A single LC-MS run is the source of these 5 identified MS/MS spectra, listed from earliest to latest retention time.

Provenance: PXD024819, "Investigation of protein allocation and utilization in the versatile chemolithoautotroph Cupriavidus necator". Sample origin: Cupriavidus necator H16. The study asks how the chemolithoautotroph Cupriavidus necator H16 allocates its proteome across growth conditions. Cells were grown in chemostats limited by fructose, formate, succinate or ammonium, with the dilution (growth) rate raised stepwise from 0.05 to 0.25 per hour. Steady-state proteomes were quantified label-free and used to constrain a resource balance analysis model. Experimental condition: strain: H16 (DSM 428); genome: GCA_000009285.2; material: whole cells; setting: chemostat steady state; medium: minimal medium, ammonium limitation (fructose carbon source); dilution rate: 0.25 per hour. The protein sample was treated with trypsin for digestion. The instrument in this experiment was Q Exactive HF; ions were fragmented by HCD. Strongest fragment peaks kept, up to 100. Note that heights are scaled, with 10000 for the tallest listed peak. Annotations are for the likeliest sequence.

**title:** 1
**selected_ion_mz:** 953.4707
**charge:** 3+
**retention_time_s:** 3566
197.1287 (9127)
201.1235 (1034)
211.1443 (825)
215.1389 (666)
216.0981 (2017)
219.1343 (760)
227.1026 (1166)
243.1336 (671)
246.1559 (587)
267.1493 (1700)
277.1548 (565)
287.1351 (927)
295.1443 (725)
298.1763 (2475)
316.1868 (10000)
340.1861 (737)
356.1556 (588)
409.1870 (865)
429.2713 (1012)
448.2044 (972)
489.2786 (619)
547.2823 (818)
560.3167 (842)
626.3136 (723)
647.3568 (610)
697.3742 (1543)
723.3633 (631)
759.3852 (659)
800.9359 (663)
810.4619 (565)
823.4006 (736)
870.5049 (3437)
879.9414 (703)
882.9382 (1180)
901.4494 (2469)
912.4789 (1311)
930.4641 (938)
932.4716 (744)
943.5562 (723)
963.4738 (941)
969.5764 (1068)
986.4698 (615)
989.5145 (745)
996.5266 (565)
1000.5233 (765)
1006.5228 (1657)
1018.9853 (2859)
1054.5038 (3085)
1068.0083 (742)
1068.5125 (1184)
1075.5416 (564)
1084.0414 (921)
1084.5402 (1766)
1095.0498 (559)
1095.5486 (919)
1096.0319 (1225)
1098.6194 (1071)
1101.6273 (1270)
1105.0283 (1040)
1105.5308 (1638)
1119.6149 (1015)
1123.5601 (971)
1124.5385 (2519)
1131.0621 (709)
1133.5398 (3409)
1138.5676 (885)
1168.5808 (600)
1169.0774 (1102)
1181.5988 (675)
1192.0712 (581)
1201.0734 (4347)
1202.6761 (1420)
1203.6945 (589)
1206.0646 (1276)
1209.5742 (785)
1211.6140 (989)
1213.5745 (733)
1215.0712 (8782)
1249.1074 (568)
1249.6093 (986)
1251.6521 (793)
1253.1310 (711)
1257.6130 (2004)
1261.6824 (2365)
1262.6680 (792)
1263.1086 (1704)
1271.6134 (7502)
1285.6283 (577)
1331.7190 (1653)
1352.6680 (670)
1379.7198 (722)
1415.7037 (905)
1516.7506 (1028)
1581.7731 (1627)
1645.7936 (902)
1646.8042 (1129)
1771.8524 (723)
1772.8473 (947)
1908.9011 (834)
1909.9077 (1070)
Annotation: 246.1559 [y2 +AR]; 489.2786 [y5 +AAT]; 560.3167 [y6 +A]; 697.3742 [y7 +H]; 810.4619 [y8 +I]; 996.5266 [y10 +DA]; 1415.7037 [y14]; 1516.7506 [y15 +T]; 823.4006 [y16^2 +E]; 879.9414 [y17^2 +L]; 930.4641 [y18^2 +T]; 1095.0498 [y21^2 +DTL]; 1168.5808 [y22^2 +F]; 1285.6283 [y24^2 +SF]; 216.0981 [b2 +TN]; 287.1351 [b3 +A]; 1645.7936 [b15]; 340.1861 [y7-H2O^2]; 356.1556 [b4-H2O]; 1095.5486 [y21^2 M+1]; 1169.0774 [y22^2 M+1]; 1646.8042 [b15 M+1]
Match: TNASFFDTLTLETGFNTDAIHAAATAR at M+2
Reliability: 0.90
Matched intensity: 13% | Protein's organism: Cupriavidus necator | Neutral mass: 2857.390 Da (M+2 peak)

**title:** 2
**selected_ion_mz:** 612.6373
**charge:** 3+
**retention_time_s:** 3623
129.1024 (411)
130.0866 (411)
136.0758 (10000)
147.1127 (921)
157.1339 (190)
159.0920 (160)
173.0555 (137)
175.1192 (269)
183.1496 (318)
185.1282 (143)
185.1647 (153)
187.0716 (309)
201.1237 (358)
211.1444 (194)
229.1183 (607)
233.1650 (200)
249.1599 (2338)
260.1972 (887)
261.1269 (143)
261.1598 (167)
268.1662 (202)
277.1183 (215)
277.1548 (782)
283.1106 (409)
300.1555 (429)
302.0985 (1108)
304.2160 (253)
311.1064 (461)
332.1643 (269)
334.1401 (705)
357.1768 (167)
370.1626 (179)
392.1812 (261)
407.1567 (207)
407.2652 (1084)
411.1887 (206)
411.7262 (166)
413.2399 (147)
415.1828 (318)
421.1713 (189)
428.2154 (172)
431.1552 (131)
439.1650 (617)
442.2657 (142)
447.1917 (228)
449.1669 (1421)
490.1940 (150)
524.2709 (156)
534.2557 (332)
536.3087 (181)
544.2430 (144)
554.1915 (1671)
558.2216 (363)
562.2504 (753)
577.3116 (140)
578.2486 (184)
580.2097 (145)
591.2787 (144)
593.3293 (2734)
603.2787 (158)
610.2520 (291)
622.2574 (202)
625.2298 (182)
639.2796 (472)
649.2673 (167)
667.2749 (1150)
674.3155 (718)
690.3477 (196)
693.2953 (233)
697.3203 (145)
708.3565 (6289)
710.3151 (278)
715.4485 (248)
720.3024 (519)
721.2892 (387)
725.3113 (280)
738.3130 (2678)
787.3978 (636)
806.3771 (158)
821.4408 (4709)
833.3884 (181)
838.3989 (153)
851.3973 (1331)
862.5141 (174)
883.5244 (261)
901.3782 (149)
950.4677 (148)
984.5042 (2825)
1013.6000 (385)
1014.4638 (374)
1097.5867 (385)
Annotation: 147.1127 [y1 +K]; 260.1972 [y2 +I]; 407.2652 [y3 +F]; 536.3087 [y4 +E]; 593.3293 [y5 +G]; 708.3565 [y6 +D]; 821.4408 [y7 +I]; 984.5042 [y8 +Y]; 1097.5867 [y9 +L]; 311.1064 [b2 +M(+15.99)Y]; 439.1650 [b3 +Q]; 554.1915 [b4 +D]; 667.2749 [b5 +L]; 738.3130 [b6 +A]; 851.3973 [b7 +L]; 1014.4638 [b8 +Y]; 129.1024 [y1-H2O]; 130.0866 [y1-NH3]; 690.3477 [y6-H2O]; 490.1940 [b4-CH4SO]; 603.2787 [b5-CH4SO]; 649.2673 [b5-H2O]; 674.3155 [b6-CH4SO]; 720.3024 [b6-H2O]; 721.2892 [b6-NH3]; 787.3978 [b7-CH4SO]; 833.3884 [b7-H2O]; 950.4677 [b8-CH4SO]; 283.1106 [a2]; 639.2796 [a5]; 710.3151 [a6]; 157.1339 [int. LA-CO]; 173.0555 [int. DG]; 185.1282 [int. LA]; 187.0716 [int. GE]; 201.1237 [int. DL-CO]; 229.1183 [int. DL]; 233.1650 [int. FI-CO]; 249.1599 [int. LY-CO]; 261.1598 [int. FI]; 277.1183 [int. EF]; 277.1548 [int. LY]; 300.1555 [int. DLA]; 302.0985 [int. DGE]; 334.1401 [int. GEF]; 357.1768 [int. QDL]; 392.1812 [int. YID]; 407.1567 [int. YQD]; 413.2399 [int. DLAL]; 415.1828 [int. IDGE]; 428.2154 [int. QDLA]; 449.1669 [int. DGEF]; 136.0758 [Imm-Y]
Match: M(+15.99)YQDLALYIDGEFIK at M+1
Reliability: 0.99
Matched intensity: 86% | Protein's organism: Cupriavidus necator | Neutral mass: 1834.890 Da (M+1 peak)

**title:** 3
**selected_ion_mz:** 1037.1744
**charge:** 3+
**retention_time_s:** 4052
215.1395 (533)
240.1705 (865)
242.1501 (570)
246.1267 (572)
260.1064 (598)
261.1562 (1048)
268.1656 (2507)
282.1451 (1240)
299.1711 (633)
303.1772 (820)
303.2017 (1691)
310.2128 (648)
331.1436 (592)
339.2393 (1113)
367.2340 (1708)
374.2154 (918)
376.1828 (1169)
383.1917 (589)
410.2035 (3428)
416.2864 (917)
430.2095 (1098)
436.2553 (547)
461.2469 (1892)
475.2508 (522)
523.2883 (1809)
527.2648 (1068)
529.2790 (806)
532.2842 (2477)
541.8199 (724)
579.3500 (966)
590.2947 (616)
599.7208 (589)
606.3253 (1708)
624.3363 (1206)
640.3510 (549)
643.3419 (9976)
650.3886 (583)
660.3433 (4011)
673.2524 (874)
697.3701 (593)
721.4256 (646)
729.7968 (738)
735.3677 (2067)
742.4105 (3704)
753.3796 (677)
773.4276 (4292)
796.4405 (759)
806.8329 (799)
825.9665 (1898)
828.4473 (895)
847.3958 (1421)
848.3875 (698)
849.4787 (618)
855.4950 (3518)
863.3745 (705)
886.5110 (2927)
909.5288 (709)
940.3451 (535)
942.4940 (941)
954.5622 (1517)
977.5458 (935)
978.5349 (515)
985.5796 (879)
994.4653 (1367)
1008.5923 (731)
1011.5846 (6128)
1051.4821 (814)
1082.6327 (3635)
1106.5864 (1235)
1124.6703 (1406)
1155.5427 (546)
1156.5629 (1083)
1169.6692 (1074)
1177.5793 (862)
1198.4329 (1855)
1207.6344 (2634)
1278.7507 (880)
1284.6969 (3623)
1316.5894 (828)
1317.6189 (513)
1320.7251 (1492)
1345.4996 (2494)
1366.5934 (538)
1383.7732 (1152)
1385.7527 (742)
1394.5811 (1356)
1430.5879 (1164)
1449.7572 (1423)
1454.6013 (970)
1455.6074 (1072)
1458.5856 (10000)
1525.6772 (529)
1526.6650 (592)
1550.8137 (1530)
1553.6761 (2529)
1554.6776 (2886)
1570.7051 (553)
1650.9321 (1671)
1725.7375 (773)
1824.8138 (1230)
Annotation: 261.1562 [y3 +GGK]; 376.1828 [y4 +D]; 475.2508 [y5 +V]; 643.3419 [y7 +PA]; 742.4105 [y8 +V]; 855.4950 [y9 +L]; 954.5622 [y10 +V]; 1011.5846 [y11 +G]; 1124.6703 [y12 +I]; 1284.6969 [y13 +C(+57.02)]; 1383.7732 [y14 +V]; 1650.9321 [y17 +PGL]; 825.9665 [y17^2]; 940.3451 [b8]; 1198.4329 [b10 +EE]; 599.7208 [b10^2]; 1345.4996 [b11 +F]; 673.2524 [b11^2]; 1458.5856 [b12 +L]; 729.7968 [b12^2]; 806.8329 [b14^2 +PG]; 1725.7375 [b15 +L]; 863.3745 [b15^2]; 1824.8138 [b16 +V]; 1394.5811 [b12-CH4SO]; 1430.5879 [a12]; 268.1656 [int. LPG]; 310.2128 [int. LVP]; 331.1436 [int. C(+57.02)IG]; 367.2340 [int. PGLV]; 383.1917 [int. PAVD]; 430.2095 [int. GLVC(+57.02)]; 527.2648 [int. PGLVC(+57.02)]; 640.3510 [int. PGLVC(+57.02)I]
Match: RDGYAM(+15.99)DDEEFLPGLVC(+57.02)IGVLVPAVDGGK at M+1
Reliability: 0.99
Matched intensity: 46% | Protein's organism: Cupriavidus necator | Neutral mass: 3108.501 Da (M+1 peak)

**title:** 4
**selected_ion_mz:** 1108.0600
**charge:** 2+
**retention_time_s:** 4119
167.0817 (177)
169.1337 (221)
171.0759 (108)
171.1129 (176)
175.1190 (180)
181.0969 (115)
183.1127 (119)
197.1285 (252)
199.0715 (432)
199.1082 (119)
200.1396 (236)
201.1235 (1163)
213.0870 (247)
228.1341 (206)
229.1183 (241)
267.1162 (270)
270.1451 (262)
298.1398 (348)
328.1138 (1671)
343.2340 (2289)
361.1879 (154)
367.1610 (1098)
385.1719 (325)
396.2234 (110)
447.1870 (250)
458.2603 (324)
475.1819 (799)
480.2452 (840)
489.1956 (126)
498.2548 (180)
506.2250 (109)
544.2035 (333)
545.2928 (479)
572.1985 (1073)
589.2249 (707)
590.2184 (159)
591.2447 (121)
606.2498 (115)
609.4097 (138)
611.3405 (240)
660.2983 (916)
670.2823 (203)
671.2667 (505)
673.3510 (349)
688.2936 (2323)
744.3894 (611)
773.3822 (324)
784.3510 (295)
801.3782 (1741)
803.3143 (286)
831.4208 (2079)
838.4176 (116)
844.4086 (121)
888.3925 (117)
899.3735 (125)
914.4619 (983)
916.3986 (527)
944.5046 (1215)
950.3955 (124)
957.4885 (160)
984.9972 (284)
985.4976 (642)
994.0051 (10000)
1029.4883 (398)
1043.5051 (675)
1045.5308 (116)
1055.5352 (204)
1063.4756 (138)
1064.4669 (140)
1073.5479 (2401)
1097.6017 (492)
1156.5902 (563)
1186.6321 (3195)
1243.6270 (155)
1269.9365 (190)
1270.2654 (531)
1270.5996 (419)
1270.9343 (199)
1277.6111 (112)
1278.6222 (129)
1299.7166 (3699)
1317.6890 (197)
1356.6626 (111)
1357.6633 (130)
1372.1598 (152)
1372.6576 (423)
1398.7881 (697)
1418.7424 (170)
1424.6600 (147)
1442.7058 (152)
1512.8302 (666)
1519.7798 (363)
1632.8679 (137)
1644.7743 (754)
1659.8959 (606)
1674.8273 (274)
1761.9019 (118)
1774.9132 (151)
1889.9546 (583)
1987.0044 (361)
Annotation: 343.2340 [y3 +PVK]; 458.2603 [y4 +D]; 545.2928 [y5 +S]; 673.3510 [y6 +Q]; 744.3894 [y7 +A]; 831.4208 [y8 +S]; 944.5046 [y9 +I]; 1073.5479 [y10 +E]; 1186.6321 [y11 +I]; 1299.7166 [y12 +I]; 1398.7881 [y13 +V]; 1512.8302 [y14 +N]; 1659.8959 [y15 +F]; 1774.9132 [y16 +D]; 1889.9546 [y17 +N(+0.98)]; 1987.0044 [y18 +P]; 994.0051 [y18^2]; 229.1183 [b2 +DI]; 916.3986 [b8]; 1029.4883 [b9 +I]; 1055.5352 [y10-H2O]; 984.9972 [y18-H2O^2]; 985.4976 [y18-NH3^2]; 899.3735 [b8-NH3]; 201.1235 [a2]; 169.1337 [int. PV-CO]; 197.1285 [int. PV]; 213.0870 [int. PN(+0.98)]; 328.1138 [int. PN(+0.98)D]; 361.1879 [int. FNV]; 475.1819 [int. PN(+0.98)DF]; 589.2249 [int. PN(+0.98)DFN]; 688.2936 [int. PN(+0.98)DFNV]
Match: DIPN(+0.98)DFNVIIEISAQSDPVK
Reliability: 0.98
Precursor mass error: -0.1 ppm | Matched intensity: 66% | Protein's organism: Cupriavidus necator | Neutral mass: 2214.105 Da

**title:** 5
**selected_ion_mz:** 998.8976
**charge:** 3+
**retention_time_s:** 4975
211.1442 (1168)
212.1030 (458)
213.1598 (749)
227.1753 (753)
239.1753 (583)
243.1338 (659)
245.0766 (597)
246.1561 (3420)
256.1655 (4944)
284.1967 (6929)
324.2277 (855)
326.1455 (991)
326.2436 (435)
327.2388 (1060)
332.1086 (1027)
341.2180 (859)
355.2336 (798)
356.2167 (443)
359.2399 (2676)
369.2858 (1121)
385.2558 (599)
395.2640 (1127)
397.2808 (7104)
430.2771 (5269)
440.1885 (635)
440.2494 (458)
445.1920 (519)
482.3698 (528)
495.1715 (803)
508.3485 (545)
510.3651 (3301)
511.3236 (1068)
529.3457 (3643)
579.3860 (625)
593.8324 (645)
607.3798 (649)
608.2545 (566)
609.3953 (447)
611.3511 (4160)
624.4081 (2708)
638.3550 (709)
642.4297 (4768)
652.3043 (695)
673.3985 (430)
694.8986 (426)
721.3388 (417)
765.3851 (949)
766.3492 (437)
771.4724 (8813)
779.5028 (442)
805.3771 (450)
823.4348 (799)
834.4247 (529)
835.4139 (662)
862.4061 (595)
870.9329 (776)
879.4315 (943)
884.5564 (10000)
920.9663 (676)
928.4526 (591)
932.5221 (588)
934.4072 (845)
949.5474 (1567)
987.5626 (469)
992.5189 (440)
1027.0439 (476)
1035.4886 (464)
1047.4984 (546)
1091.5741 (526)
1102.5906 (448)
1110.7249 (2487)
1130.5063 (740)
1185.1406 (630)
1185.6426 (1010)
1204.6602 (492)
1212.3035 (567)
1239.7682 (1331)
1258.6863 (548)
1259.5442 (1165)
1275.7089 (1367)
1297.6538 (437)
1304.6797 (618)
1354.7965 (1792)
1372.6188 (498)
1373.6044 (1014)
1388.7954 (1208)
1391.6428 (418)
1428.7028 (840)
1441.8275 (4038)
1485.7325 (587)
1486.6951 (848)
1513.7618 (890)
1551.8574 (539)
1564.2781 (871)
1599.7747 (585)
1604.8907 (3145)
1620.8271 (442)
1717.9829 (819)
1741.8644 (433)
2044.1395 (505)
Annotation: 246.1561 [y2 +AR]; 359.2399 [y3 +I]; 430.2771 [y4 +A]; 529.3457 [y5 +V]; 642.4297 [y6 +I]; 771.4724 [y7 +E]; 884.5564 [y8 +L]; 1110.7249 [y10 +LL]; 1239.7682 [y11 +E]; 1354.7965 [y12 +D]; 1441.8275 [y13 +S]; 1604.8907 [y14 +Y]; 1717.9829 [y15 +L]; 2044.1395 [y19]; 1185.1406 [y22^2 +PNN]; 284.1967 [b3 +AIV]; 397.2808 [b4 +I]; 510.3651 [b5 +I]; 624.4081 [b6 +N]; 949.5474 [b9 +PNN]; 1204.6602 [b12 +PTG]; 1275.7089 [b13 +A]; 1388.7954 [b14 +L]; 1551.8574 [b15 +Y]; 607.3798 [b6-NH3]; 932.5221 [b9-NH3]; 1258.6863 [b13-NH3]; 369.2858 [a4]; 482.3698 [a5]; 212.1030 [int. NP]; 213.1598 [int. IV]; 227.1753 [int. II]; 243.1338 [int. EL]; 245.0766 [int. DE]; 256.1655 [int. AIA]; 326.1455 [int. NPN]; 326.2436 [int. IVI]; 332.1086 [int. SDE]; 341.2180 [int. IIN]; 355.2336 [int. VAIA]; 356.2167 [int. ELL]; 440.1885 [int. NPNN]; 440.2494 [int. PTGAL]; 445.1920 [int. SDEL]; 495.1715 [int. YSDE]; 1185.6426 [y22^2 M+1]
Match: AIVIINPNNPTGALYSDELLLEIVAIAR at M+2
Reliability: 0.99
Matched intensity: 71% | Protein's organism: Cupriavidus necator | Neutral mass: 2993.671 Da (M+2 peak)